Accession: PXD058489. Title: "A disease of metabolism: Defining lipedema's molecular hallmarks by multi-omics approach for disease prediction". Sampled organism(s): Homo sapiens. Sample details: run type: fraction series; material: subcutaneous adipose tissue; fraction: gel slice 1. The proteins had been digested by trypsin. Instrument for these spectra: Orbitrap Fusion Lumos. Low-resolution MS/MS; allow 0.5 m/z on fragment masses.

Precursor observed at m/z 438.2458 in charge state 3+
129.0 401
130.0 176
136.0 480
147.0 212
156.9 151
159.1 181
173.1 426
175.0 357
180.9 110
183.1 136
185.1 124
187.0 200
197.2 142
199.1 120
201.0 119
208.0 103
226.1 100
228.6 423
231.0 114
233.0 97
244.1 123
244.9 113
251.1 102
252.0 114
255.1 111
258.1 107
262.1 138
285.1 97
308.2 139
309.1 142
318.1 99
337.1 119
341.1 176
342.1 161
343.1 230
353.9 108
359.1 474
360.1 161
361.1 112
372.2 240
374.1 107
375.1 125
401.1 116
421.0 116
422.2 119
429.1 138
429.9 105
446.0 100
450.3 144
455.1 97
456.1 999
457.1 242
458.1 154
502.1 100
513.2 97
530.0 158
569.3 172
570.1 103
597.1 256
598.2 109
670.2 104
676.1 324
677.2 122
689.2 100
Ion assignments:
y4: 456.1
y3: 359.1
y4++: 228.6
y1: 175.0
y4 M+1: 457.1
y3-H2O: 341.1
y5: 569.3
y3 M+1: 360.1
y2: 262.1
y2-H2O: 244.1
b4++: 201.0
b4: 401.1
b3-H2O: 255.1
Assignment: SGKQEITLPPSR
Posterior probability: 0.99
Other contenders: n/a
Elemental formula: C56H97N17O19 | Bond coverage: 6 of 11 | Source protein: Cell surface glycoprotein MUC18 (MCAM, P43121) | Organism: Homo sapiens | Neutral mass: 1311.716 Da